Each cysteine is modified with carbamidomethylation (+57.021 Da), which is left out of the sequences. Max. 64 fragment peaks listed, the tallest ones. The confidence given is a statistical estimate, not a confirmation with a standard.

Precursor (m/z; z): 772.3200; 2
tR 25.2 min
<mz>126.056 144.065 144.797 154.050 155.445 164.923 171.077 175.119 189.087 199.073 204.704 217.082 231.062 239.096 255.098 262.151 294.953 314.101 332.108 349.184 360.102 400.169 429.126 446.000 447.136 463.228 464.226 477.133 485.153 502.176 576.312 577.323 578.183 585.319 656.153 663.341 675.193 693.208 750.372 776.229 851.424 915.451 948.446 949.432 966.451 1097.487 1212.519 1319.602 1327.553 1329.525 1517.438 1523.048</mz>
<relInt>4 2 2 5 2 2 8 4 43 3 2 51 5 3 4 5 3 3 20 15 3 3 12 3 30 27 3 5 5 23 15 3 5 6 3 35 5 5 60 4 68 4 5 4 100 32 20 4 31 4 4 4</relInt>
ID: SEDDMDTSSLNSSR
How sure: strong
Mods: none; Calculated mass: 1542.6104 Da; Error: +9.7 ppm; Backbone bonds with an ion: 12 of 13; Organism: Homo sapiens
Peak identities:
* 175.119 = y1 +R
* 262.151 = y2 +S
* 349.184 = y3 +S
* 463.228 = y4 +N
* 576.312 = y5 +L
* 663.341 = y6 +S
* 750.372 = y7 +S
* 851.424 = y8 +T
* 966.451 = y9 +D
* 1097.487 = y10 +M
* 1212.519 = y11 +D
* 1327.553 = y12 +D
* 217.082 = b2 +SE
* 332.108 = b3 +D
* 447.136 = b4 +D
* 578.183 = b5 +M
* 693.208 = b6 +D
* 948.446 = y9-H2O
* 949.432 = y9-NH3
* 199.073 = b2-H2O
* 314.101 = b3-H2O
* 429.126 = b4-H2O
* 675.193 = b6-H2O
* 189.087 = a2
* 231.062 = internal DD
* 360.102 = internal EDD
* 477.133 = internal DDMD

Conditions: The sample was sourced from Homo sapiens. The method of fragmentation was HCD.